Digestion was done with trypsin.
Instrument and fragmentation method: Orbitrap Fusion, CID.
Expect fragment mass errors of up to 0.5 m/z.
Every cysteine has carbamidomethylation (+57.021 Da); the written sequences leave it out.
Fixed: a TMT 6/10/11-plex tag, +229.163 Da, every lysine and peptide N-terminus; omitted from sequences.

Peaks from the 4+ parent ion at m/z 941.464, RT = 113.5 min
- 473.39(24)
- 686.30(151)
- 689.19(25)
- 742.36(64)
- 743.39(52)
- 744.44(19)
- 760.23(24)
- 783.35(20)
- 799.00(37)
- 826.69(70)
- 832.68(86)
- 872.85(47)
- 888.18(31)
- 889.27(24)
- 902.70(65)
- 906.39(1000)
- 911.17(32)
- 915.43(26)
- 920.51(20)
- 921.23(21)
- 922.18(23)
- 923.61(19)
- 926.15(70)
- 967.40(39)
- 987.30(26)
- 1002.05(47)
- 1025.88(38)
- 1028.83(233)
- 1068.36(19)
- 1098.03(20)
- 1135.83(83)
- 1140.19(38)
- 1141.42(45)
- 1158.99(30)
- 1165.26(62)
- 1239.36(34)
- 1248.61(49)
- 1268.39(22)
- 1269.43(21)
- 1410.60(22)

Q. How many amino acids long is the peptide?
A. Peptide length = 29 residues.

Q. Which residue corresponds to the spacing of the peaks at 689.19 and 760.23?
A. The gap comes to 71.04. The residue that fits is alanine (A), residue mass 71.04.

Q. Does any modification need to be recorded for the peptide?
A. Yes. Modification entry: oxidation on M11 and oxidation on M12.

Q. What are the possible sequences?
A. DGSKPLLCHYM(ox)M(ox)PDEETPLAVQACGLSPR (99%)

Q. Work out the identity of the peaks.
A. 689.19 = y6; 760.23 = y7; 920.51 = y17++; 1410.60 = y24++; 832.68 = b17+++; 1135.83 = b26+++; 742.36 = y7-H2O; 1028.83 = a6